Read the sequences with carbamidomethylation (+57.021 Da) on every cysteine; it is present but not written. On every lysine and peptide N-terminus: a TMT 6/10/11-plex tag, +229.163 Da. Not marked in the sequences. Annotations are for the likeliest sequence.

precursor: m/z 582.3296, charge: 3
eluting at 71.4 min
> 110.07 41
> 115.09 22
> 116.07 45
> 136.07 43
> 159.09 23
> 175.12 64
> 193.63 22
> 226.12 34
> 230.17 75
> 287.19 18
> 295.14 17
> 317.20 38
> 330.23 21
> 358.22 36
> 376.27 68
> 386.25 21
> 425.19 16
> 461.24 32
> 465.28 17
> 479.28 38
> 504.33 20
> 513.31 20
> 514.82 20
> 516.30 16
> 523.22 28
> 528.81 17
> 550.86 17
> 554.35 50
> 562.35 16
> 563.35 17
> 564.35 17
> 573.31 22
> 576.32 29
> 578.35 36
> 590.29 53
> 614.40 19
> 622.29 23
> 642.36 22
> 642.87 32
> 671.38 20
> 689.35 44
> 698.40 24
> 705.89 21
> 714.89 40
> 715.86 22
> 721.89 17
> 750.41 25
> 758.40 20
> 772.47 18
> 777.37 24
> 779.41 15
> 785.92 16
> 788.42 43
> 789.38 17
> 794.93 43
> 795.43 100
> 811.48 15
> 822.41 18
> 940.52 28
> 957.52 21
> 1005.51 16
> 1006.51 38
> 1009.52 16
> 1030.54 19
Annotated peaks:
175.12	y1
461.24	y5
590.29	y6
689.35	y7
788.42	y8
1030.54	y10
358.22	b4++
479.28	b6++
528.81	b7++
578.35	b8++
642.87	b9++
671.38	b10++
714.89	b11++
750.41	b12++
785.92	b13++
698.40	b4-NH3
811.48	b5-NH3
940.52	b6-NH3
705.89	b11-H2O++
576.32	prec-H2O+++
230.17	tag ion
Match: TIRDLEVVEGSAAR
Match confidence: 99%
Chemical formula: C71[13C]4H130N21[15N]O25
Theoretical neutral mass: 1743.9682 Da
Share of listed intensity explained: 38%
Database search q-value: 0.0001
Protein: Myosin light chain kinase, smooth muscle (MYLK, A0ABI7XV90)
Protein positions: 1966-1979
Taxon: Felis catus
Stretches of unproven order: T1-D4, L5-E6

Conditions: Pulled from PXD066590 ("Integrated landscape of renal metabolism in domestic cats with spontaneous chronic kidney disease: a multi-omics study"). This sample is of Felis catus origin. The study profiles metabolic reprogramming in the kidneys of domestic cats with spontaneous chronic kidney disease, comparing healthy controls, early-stage (IRIS 1/2) and late-stage (IRIS 3/4) CKD. Renal cortex and medulla proteomes were measured with TMT 6-plex multiplexing, with pooled reference channels in every set, alongside serum metabolomics and tissue RNA-seq. Experimental condition: material: kidney cortex. Proteins were subjected to digestion with trypsin. The mass spectrometer was Orbitrap Fusion Lumos.